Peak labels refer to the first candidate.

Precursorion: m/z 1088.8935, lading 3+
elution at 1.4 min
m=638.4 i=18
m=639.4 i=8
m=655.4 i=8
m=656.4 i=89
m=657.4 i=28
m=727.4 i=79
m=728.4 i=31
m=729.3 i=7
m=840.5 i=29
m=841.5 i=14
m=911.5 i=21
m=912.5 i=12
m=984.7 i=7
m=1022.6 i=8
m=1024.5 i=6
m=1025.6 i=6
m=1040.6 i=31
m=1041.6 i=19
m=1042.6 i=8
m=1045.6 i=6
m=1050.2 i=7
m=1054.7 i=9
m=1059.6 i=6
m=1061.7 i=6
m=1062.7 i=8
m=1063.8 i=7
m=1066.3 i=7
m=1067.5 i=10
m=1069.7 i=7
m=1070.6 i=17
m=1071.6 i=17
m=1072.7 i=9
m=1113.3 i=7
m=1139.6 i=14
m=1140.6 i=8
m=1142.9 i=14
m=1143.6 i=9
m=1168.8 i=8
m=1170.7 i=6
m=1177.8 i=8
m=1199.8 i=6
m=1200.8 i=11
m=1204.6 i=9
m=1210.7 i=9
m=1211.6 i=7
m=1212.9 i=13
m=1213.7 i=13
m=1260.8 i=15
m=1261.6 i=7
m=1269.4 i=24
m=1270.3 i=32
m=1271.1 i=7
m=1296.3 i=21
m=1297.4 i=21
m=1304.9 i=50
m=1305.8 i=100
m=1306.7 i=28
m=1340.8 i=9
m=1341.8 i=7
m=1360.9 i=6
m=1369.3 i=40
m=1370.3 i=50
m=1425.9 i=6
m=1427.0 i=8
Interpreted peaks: 1305.8 = y26^2+ | 656.4 = y6 | 727.4 = y7 | 728.4 = y7 iso1 | 1040.6 = y10 | 840.5 = y8 | 657.4 = y6 iso1 | 1296.3 = b27-H2O^2+ | 911.5 = y9 | 1041.6 = y10 iso1 | 638.4 = b7-NH3 or y6-H2O | 1260.8 = b26-H2O^2+ | 1139.6 = y11 | 841.5 = y8 iso1 | 912.5 = y9 iso1 | 1200.8 = y24^2+ | 1210.7 = y12 | 1054.7 = b22-H2O^2+ | 655.4 = b7 | 1140.6 = y11 iso1 | 1177.8 = b24^2+ | 1113.3 = b23^2+ | 1211.6 = y12 iso1
Candidate: VVNTLGAPIDGKGPVDN[+0.9840]DGFSAVEAIAPGVIDR
How sure: 70%

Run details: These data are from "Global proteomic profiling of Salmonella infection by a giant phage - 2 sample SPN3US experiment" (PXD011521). The study profiles the proteome of Salmonella enterica serovar Typhimurium cells infected with the giant phage SPN3US. It compares them with an uninfected culture at 20 minutes post infection. Each sample's gel lane was cut into six slices that were analysed separately. The peptides result from digestion with trypsin. What were the spectra measured on? LTQ Orbitrap Velos. Fragment tolerance: 0.5 m/z.